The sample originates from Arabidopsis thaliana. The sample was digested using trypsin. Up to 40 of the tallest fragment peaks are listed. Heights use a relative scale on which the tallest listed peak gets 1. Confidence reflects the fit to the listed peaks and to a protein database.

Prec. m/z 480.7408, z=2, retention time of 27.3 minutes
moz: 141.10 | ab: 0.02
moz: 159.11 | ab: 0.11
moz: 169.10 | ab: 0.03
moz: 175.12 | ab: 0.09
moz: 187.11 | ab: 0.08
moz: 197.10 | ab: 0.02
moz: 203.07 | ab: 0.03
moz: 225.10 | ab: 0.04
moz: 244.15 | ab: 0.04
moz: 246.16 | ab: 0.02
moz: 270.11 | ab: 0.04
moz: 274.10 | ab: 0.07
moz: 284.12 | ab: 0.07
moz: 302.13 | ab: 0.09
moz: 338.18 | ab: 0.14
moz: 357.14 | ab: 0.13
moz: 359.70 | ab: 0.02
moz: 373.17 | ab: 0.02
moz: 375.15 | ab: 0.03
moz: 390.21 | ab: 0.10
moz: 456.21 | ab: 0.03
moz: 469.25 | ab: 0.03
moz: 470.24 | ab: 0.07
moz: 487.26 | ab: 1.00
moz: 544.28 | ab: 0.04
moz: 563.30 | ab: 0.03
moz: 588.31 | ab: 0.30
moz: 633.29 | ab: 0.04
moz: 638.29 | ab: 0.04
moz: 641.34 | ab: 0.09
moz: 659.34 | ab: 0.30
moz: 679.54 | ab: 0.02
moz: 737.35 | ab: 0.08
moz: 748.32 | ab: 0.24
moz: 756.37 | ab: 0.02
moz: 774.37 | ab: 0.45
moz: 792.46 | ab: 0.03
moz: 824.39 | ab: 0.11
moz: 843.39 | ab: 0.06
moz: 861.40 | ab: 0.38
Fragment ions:
| m/z | ion |
|---|---|
| 159.11 | a2+ |
| 169.10 | b2-H2O+ |
| 175.12 | y1+ |
| 187.11 | b2+ |
| 203.07 | internal-SD |
| 274.10 | internal-SDA |
| 284.12 | b3-H2O+ |
| 302.13 | b3+ |
| 373.17 | b4+ |
| 375.15 | internal-SDAT |
| 390.21 | y4+ |
| 456.21 | b5-H2O+ |
| 469.25 | y5-H2O+ |
| 470.24 | y5-NH3+ |
| 487.26 | y5+ |
| 588.31 | y6+ |
| 641.34 | y7-H2O+ |
| 659.34 | y7+ |
| 756.37 | y8-H2O+ |
| 774.37 | y8+ |
| 843.39 | y9-H2O+ |
| 861.40 | y9+ |
Ranking:
- VSDATPSAGR, 99%
Elemental formula: C38H65N13O16; Intensity explained: 76%; Backbone bonds with an ion: 7 of 9; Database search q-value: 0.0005; Residues the ladder does not order: S7-G9